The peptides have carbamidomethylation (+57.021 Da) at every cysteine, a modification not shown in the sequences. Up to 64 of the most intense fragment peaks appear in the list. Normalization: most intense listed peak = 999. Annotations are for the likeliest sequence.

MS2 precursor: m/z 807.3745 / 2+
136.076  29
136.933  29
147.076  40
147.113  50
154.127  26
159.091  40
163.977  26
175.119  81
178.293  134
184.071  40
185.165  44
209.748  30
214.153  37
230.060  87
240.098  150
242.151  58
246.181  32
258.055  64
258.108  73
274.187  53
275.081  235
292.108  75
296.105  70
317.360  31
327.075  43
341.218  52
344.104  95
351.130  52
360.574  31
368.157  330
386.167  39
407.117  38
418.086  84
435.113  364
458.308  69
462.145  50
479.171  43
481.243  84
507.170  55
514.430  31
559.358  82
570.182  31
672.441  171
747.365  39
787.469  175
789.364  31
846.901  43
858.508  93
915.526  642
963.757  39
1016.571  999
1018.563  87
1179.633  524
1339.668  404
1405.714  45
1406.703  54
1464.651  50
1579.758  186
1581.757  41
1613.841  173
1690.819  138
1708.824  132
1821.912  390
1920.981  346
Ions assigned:
| m/z | ion |
|---|---|
| 136.076 | Imm-Y |
| 175.119 | y1 |
| 258.055 | b2-NH3 |
| 274.187 | y2 |
| 275.081 | b2 |
| 407.117 | a3 |
| 418.086 | b3-NH3 |
| 435.113 | b3 |
| 458.308 | y4 |
| 559.358 | y5 |
| 672.441 | y6 |
| 787.469 | y7 |
| 858.508 | y8 |
| 915.526 | y9 |
| 1016.571 | y10 |
| 1179.633 | y11 |
| 1339.668 | y12 |
Candidate: CNCYTGADLTALVR, 99%
Monoisotopic mass: 1612.7338 Da
Precursor mass error: +0.4 ppm
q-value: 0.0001
From protein: Nuclear valosin-containing protein-like (Nvl, Q9DBY8)
Protein positions: 784-797
Precursor neutral mass: 1612.734 Da
Order not shown by the fragments: C1-N2, A11-L12

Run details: Sample origin: Mus musculus. Conditions of this sample: strain: GC-1 spermatogonial cell line; material: cell lysate; extract: anti-Flag immunoprecipitation, in-gel digest. The protease used was trypsin. The data come from Orbitrap Fusion Lumos. Peaks come from MaxQuant's processed lists, in which most multiply charged fragments are given as 1+.